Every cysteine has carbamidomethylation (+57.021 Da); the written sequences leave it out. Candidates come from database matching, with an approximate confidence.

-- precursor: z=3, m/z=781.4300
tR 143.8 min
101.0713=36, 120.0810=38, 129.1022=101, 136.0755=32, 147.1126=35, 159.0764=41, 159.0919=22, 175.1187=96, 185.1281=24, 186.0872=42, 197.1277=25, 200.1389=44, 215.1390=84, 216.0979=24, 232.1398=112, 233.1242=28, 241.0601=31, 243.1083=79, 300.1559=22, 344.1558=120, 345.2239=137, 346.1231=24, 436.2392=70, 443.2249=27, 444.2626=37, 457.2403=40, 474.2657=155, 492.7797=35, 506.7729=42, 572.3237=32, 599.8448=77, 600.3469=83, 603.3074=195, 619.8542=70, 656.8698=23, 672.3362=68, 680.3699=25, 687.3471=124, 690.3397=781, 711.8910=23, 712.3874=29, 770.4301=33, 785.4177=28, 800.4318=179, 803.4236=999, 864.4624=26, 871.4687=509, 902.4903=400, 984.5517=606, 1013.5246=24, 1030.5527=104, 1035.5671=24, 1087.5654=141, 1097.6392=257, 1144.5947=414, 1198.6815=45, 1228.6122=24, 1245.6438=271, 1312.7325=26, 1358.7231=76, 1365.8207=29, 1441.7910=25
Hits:
#1 KAMLQDIAILTGGQVISEELGR	secure, 99%
Mods: none
Bonds covered: 19 of 21
Observed mass: 2341.268 Da
Residues whose order the peaks leave open: K1-A2, M3-L4
Peak labels: 175.1187 [y1], 232.1398 [y2], 345.2239 [y3], 474.2657 [y4], 603.3074 [y5], 690.3397 [y6], 803.4236 [y7], 902.4903 [y8], 1030.5527 [y9], 1087.5654 [y10], 1144.5947 [y11], 1245.6438 [y12], 1358.7231 [y13], 200.1389 [b2], 444.2626 [b4], 572.3237 [b5], 687.3471 [b6], 800.4318 [b7], 871.4687 [b8], 436.2392 [b8++], 984.5517 [b9], 492.7797 [b9++], 1097.6392 [b10], 1198.6815 [b11], 599.8448 [b11++], 1312.7325 [b13], 656.8698 [b13++], 770.4301 [b15++], 457.2403 [y4-NH3], 672.3362 [y6-H2O], 785.4177 [y7-H2O], 1013.5246 [y9-NH3], 506.7729 [y9-H2O++], 1228.6122 [y12-NH3], 711.8910 [b14-H2O++], 712.3874 [b14-NH3++], 159.0764 [int(TG)], 185.1281 [int(IA)], 186.0872 [int(GQ)], 197.1277 [int(LT-H2O)], 215.1390 [int(LT)], 216.0979 [int(TGG)], 243.1083 [int(GGQ)], 300.1559 [int(DIA)], 344.1558 [int(TGGQ)], 346.1231 [int(SEE)], 101.0713 [immonium Q], 600.3469 [b11++ isotope]

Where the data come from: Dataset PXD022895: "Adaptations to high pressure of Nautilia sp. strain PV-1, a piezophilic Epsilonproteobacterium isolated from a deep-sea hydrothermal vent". The biological source of the sample is Nautilia sp. PV-1. Sample details: strain: PV-1; material: cells; genome: NZ_CP026530. Protein cleavage by trypsin. Spectrometer: Q Exactive HF.